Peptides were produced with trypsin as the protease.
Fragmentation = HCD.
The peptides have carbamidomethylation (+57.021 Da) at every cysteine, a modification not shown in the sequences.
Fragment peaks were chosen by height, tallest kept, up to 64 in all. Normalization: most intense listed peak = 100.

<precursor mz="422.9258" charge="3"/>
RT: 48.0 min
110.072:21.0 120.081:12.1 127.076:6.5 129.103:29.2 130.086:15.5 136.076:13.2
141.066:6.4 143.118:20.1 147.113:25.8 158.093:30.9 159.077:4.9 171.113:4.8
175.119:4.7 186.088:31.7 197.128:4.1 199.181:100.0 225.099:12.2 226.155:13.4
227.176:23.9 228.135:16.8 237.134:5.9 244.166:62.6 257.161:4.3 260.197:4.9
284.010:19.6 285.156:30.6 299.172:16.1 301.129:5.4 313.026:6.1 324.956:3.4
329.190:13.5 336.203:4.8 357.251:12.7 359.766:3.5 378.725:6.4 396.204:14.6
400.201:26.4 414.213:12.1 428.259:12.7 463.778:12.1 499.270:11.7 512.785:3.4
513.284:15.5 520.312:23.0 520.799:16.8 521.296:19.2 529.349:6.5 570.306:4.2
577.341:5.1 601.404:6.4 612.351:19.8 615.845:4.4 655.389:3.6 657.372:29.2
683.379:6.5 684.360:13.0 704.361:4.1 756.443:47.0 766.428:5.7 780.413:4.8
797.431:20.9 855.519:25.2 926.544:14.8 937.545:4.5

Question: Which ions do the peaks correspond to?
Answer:
147.113	y1 +K
244.166	y2 +P
357.251	y3 +L
520.312	y4 +Y
657.372	y5 +H
329.190	y5++
756.443	y6 +V
378.725	y6++
428.259	y7++ +V
926.544	y8 +A
463.778	y8++
520.799	y9++ +N
577.341	y10++ +L
227.176	b2 +LL
129.103	y1-H2O
130.086	y1-NH3
226.155	y2-H2O
199.181	a2
143.118	int AV-CO
158.093	int NA-CO
171.113	int AV
186.088	int NA
228.135	int LN
237.134	int VH
285.156	int NAV
299.172	int LNA
301.129	int HY
336.203	int VVH
400.201	int VHY
414.213	int HYL
499.270	int VVHY
513.284	int VHYL
110.072	Imm-H
136.076	Imm-Y
521.296	y9++ isotope

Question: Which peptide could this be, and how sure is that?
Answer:
- LLNAVVHYLPK, very strong

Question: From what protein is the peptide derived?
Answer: G-protein coupled receptor 182 (GPR182, O15218), residues 331 to 341.

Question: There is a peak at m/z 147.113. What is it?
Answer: The peak at m/z 147.113 belongs to y1, i.e. the last residue (K), charge 1+.

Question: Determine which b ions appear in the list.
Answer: b2.

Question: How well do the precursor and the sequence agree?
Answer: The m/z calculates to 422.9238, so the error is +4.7 ppm.